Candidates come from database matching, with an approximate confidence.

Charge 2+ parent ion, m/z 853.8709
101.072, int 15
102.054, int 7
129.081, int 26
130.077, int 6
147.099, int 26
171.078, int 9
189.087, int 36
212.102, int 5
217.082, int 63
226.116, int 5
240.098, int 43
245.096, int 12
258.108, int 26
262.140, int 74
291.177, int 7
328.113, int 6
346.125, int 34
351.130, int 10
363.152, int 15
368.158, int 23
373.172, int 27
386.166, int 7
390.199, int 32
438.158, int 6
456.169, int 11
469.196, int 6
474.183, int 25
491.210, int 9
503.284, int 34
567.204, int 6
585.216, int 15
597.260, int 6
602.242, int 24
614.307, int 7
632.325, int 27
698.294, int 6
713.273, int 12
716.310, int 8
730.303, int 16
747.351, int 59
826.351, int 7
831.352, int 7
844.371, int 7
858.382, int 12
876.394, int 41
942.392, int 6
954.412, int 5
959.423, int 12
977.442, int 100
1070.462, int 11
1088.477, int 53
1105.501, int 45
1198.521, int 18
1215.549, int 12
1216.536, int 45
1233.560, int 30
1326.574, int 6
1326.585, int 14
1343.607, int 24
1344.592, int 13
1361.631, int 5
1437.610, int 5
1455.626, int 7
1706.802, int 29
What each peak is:
262.140,y2 +DK
390.199,y3 +Q
503.284,y4 +L
632.325,y5 +E
747.351,y6 +D
876.394,y7 +E
977.442,y8 +T
1105.501,y9 +Q
1233.560,y10 +Q
1361.631,y11 +Q
217.082,b2 +SE
346.125,b3 +E
474.183,b4 +Q
602.242,b5 +Q
730.303,b6 +Q
831.352,b7 +T
373.172,y3-NH3
858.382,y7-H2O
1088.477,y9-NH3
1215.549,y10-H2O
1216.536,y10-NH3
1343.607,y11-H2O
1344.592,y11-NH3
328.113,b3-H2O
456.169,b4-H2O
585.216,b5-NH3
713.273,b6-NH3
189.087,a2
240.098,int EQ-H2O
258.108,int EQ
368.158,int EQQ-H2O
386.166,int EQQ
101.072,imm. Q
102.054,imm. E
Putative IDs:
1. SEEQQQTEDELQDK, near certain
PTMs: none; Theoretical neutral mass: 1705.7279 Da; Error: -0.4 ppm; Explained intensity: 77%; Bond coverage: 11 of 13; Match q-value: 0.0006; Specificity: one end was not made by the enzyme; Residues the ladder does not order: S1-E2, D13-K14

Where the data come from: Proteins were subjected to digestion with trypsin.